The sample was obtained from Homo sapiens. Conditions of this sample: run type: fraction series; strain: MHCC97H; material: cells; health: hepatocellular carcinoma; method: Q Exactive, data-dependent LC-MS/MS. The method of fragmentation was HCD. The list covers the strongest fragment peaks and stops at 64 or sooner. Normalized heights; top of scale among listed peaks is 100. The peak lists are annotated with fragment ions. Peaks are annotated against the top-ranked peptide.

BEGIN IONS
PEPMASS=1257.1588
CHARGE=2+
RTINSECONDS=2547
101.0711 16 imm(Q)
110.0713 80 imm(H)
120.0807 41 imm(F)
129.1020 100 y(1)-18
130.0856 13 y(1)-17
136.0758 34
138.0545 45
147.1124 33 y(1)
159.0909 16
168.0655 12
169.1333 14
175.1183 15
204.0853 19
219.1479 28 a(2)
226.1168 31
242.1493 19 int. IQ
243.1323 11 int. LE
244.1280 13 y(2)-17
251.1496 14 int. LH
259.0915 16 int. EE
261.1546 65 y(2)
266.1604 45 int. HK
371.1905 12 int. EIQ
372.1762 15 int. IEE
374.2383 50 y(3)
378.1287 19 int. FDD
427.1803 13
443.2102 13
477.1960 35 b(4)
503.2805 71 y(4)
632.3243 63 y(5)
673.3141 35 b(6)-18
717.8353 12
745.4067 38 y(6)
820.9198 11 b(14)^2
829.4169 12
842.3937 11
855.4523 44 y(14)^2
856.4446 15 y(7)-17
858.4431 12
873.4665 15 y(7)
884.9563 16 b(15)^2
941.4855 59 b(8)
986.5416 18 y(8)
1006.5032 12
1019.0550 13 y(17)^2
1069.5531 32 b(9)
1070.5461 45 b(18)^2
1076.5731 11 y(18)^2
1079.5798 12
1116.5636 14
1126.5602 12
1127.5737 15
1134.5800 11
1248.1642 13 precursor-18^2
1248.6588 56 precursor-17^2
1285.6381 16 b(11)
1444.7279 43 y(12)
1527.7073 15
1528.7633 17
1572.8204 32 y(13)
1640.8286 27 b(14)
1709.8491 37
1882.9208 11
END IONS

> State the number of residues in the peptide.
Peptide length = 21 residues.

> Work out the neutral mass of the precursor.
Neutral mass = 2 × (m/z − 1.00728) = 2512.303 Da.

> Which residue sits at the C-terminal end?
Lysine (K)

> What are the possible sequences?
VFDDLTLHKTDLEIQIEELNK (high)